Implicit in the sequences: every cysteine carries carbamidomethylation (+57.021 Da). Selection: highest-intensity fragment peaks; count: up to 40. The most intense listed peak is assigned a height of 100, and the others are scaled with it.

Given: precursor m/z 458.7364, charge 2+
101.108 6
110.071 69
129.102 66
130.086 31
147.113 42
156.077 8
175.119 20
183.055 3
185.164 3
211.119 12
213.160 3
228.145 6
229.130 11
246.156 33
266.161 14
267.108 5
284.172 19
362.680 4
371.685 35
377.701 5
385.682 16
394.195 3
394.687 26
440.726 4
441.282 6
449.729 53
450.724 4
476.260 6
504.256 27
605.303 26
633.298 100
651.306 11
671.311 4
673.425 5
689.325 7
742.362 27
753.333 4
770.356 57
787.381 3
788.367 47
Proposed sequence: ARFEEHK [confident, 98%]
Monoisotopic mass: 915.4563 Da; Precursor mass error: +2.2 ppm; Share of listed intensity explained: 72%; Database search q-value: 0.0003; Neutral mass: 915.458 Da
Peak identities: 101.108 is immonium K, 110.071 is immonium H, 129.102 is y_1-H2O, 130.086 is y_1-NH3, 147.113 is y_1, 211.119 is b_2-NH3, 228.145 is b_2, 266.161 is y_2-H2O, 267.108 is internal EH, 284.172 is y_2, 385.682 is b_6(2+), 449.729 is parent-H2O(2+), 476.260 is a_4, 504.256 is b_4, 605.303 is a_5, 633.298 is b_5, 671.311 is y_5-H2O, 689.325 is y_5, 742.362 is a_6, 753.333 is b_6-NH3, 770.356 is b_6

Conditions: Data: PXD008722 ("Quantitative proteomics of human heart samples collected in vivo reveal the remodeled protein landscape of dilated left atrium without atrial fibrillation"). Material from Homo sapiens was analysed. Digestion protease: trypsin. MS instrument: Q Exactive | fragmentation: HCD.